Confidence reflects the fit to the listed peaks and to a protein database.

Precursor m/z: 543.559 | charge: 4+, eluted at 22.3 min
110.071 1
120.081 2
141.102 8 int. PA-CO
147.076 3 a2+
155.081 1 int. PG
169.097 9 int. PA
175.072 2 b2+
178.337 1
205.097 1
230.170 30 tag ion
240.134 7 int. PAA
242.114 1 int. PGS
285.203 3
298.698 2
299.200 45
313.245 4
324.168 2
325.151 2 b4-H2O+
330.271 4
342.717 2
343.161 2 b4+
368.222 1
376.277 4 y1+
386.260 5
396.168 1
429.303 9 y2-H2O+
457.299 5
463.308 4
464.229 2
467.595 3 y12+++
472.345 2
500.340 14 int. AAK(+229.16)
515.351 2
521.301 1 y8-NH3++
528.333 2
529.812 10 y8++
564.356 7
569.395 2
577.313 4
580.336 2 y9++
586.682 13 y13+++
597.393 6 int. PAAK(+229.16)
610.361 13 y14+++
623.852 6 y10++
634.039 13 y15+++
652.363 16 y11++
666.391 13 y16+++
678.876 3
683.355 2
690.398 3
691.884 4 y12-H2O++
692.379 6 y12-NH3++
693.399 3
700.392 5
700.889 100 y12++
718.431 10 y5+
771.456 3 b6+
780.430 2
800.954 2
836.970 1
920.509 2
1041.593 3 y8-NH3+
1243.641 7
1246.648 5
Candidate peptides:
1) SSPAAK(+229.16)PGSTPSRPSSAK(+229.16): high
Chemical formula: C87[13C]8H161N25[15N]2O30
Share of listed intensity explained: 69%
Backbone bonds with an ion: 11 of 17
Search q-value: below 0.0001
Protein match: Microtubule-associated protein RP/EB family member 2 (MAPRE2, Q15555)
Species: Homo sapiens
Residues whose order the peaks leave open: P11-R13, P14-A17

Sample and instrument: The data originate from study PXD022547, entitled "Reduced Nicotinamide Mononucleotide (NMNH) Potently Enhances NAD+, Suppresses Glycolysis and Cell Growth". Organism of origin: Homo sapiens. The digesting enzyme was trypsin. The instrument in this experiment was Orbitrap Fusion Lumos; ions were fragmented by HCD.